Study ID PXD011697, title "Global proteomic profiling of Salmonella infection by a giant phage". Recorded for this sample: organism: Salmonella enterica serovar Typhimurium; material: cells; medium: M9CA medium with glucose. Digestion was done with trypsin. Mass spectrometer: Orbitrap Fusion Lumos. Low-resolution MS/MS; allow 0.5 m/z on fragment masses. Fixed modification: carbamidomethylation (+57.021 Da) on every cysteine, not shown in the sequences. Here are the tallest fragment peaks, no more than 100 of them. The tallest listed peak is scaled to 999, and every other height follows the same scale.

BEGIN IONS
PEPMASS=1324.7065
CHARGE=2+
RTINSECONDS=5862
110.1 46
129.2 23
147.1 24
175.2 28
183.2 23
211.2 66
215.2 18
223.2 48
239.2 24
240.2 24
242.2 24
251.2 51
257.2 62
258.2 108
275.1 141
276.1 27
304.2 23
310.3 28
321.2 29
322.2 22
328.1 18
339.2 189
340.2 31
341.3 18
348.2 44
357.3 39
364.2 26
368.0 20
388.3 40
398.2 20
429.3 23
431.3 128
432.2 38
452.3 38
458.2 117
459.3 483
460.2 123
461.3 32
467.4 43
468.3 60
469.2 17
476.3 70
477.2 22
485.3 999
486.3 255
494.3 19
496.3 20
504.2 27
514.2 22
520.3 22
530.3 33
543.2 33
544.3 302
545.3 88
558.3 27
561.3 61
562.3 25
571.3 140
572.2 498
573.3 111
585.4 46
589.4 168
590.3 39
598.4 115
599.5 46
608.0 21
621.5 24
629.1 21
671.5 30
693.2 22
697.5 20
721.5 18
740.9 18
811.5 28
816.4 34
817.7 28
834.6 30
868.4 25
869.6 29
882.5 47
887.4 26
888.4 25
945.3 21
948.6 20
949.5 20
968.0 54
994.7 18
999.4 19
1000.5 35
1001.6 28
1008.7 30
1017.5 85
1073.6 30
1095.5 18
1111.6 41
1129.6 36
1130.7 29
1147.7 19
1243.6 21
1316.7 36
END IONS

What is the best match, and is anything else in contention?
QPLHIPFAIELYDNEGNVIPLQK
Confidence: 0.99

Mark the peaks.
- y1, 147.1
- y2, 275.1
- y3, 388.3
- y4, 485.3
- y5, 598.4
- y6, 697.5
- y7, 811.5
- y8, 868.4
- y10, 1111.6
- b3, 339.2
- b4, 476.3
- b5, 589.4
- b9, 1017.5
- y2-H2O, 257.2
- y2-NH3, 258.2
- y4-H2O, 467.4
- y4-NH3, 468.3
- b3-H2O, 321.2
- b4-H2O, 458.2
- b4-NH3, 459.3
- b5-H2O, 571.3
- b5-NH3, 572.2
- b8-NH3, 887.4
- b9-NH3, 1000.5
- b10-NH3, 1129.6
- a5, 561.3
- immonium H, 110.1
- b4-NH3 13C, 460.2
- y4-NH3 13C, 469.2
- b4 13C, 477.2
- y4 13C, 486.3
- b5-NH3 13C, 573.3
- b5 13C, 590.3
- y5 13C, 599.5
- b9-NH3 13C, 1001.6
- b10-NH3 13C, 1130.7

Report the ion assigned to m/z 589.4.
The peak at m/z 589.4 comes from b5, that is, the first 5 residues (QPLHI), charge 1+.

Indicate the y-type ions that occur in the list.
y1, y2, y3, y4, y5, y6, y7, y8 and y10.